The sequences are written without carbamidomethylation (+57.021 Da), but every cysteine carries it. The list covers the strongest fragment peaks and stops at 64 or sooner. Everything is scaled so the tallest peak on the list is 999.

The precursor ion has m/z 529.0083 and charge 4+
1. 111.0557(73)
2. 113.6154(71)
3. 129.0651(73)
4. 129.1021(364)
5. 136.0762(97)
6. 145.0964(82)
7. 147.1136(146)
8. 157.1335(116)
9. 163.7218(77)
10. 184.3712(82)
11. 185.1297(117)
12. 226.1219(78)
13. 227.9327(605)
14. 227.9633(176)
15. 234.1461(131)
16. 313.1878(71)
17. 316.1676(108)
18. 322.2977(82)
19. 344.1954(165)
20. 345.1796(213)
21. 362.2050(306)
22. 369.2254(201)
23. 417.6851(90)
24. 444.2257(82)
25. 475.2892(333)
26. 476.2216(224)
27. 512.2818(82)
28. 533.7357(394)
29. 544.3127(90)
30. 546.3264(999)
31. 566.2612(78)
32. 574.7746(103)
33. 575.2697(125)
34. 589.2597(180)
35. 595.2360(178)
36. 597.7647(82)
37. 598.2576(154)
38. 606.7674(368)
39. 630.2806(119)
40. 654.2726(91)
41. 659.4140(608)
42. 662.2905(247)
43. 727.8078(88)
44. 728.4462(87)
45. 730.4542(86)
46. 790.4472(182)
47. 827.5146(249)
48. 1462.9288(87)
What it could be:
1. GRM[Oxidation]SM[Oxidation]KEVDEQMLAIQSK [99%]
Modifications: oxidation on M3 and oxidation on M5 | Precursor mass error: +1.3 ppm | Explained intensity: 62% | Bond coverage: 11 of 17 | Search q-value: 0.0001 | Protein match: Tubulin beta-3 chain (Tubb3, Q9ERD7) | Taxon: Mus musculus | Neutral mass: 2112.004 Da | Order not shown by the fragments: G1-M5, K6-V8
Assigned peaks:
  546.3264 y5
  659.4140 y6
  533.7357 b9++
  129.1021 y1-H2O
  475.2892 y4
  362.2050 y3
  662.2905 b11++
  476.2216 b8++
  345.1796 y3-NH3
  790.4472 y7
  589.2597 b10-H2O++
  595.2360 b5
  344.1954 y3-H2O
  598.2576 b10++
  147.1136 y1
  234.1461 y2
  185.1297 LA internal
  157.1335 LA-CO internal
  316.1676 MLA internal
  417.6851 b7-H2O++
  727.8078 b12++
  444.2257 QMLA internal
  313.1878 AIQ internal

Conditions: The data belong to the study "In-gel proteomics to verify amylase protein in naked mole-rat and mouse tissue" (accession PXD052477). Species listed for the study: Mus musculus and Heterocephalus glaber. Recorded for this sample: extract: in-gel tryptic digest. Proteolysis: trypsin. Mass spectrometer Orbitrap Exploris 480, fragmentation HCD.